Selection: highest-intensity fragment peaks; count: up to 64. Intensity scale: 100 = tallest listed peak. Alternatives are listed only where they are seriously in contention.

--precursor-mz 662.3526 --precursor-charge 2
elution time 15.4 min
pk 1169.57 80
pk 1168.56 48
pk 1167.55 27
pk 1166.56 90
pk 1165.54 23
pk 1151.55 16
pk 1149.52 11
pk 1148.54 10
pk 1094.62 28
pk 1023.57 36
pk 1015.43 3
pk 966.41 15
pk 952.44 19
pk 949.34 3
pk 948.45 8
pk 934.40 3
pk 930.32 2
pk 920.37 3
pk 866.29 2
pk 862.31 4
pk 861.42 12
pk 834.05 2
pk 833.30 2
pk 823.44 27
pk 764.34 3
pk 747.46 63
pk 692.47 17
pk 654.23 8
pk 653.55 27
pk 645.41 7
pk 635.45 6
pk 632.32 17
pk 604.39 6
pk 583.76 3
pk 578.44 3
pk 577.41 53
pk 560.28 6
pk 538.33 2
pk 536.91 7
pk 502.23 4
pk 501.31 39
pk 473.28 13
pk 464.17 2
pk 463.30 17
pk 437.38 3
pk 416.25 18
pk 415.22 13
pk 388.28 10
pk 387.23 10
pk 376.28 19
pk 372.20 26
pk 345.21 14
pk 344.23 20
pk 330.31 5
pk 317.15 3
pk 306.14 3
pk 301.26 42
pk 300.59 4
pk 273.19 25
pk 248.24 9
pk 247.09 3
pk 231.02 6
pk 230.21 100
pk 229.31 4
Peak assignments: {"273.19": "a1", "301.26": "b1", "344.23": "a2", "372.20": "b2", "376.28": "y1", "463.30": "y2", "464.17": "y2 iso1", "473.28": "a3", "501.31": "b3", "502.23": "b3 iso1", "560.28": "y3-NH3", "577.41": "y3", "578.44": "y3 iso1", "604.39": "a4", "632.32": "b4", "653.55": "p-H2O²⁺", "692.47": "y4", "747.46": "b5", "823.44": "y5", "861.42": "b6", "862.31": "b6 iso1", "920.37": "a7", "934.40": "y6-H2O", "948.45": "b7", "949.34": "b7 iso1", "952.44": "y6", "1023.57": "y7"}
Proposed peptide: (+229.16)-AAEMDNSK(+229.16)
Posterior probability: 99%
Also possible: none
Mods: a TMT 6/10/11-plex tag on the N-terminus and a TMT 6/10/11-plex tag on K8
Molecular formula: C49[13C]8H96N12[15N]2O19S
Monoisotopic mass: 1322.6906 Da
Explained intensity: 46%
Bonds covered: 7 of 7
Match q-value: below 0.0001
Neutral mass: 1322.691 Da
Residues whose order the peaks leave open: none

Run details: The material is from Mus musculus. Enzyme used for proteolysis: trypsin. Run on Orbitrap Eclipse. MS2 resolution: low (0.5 m/z tolerance).